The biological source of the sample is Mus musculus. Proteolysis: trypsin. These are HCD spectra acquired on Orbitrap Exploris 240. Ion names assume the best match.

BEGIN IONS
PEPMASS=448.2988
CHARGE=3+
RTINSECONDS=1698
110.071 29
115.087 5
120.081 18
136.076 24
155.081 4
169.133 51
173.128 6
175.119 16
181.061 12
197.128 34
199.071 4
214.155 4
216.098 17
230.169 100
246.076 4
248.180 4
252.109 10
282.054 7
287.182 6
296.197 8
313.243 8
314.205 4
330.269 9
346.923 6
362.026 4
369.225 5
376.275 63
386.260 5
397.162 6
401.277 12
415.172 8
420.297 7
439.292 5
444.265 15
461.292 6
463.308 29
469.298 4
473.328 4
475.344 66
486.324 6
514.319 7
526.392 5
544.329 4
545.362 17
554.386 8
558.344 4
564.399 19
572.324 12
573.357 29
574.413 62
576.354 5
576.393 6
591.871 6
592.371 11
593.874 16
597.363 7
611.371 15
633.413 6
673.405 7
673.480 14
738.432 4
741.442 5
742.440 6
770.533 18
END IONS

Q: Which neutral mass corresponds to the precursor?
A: With 1.00728 as the proton mass, (m/z − 1.00728) × 3 = 1341.875 Da.

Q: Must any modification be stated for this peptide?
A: Yes. Mods: a TMT 6/10/11-plex tag on K3 and a TMT 6/10/11-plex tag on K8.

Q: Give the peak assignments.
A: b2-NH3 = 199.07, b2 = 216.10, whole tag = 230.17, b3 2+ = 287.18, internal PVV = 296.20, y1 = 376.28, y2 = 475.34, a3 = 545.36, internal K[TMT6plex]PV = 554.39, y6 2+ = 564.40, b3 = 573.36, y3 = 574.41, y4 = 673.48, y5 = 770.53

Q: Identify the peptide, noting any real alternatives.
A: SQK[TMT6plex]PVVVK[TMT6plex] [99%]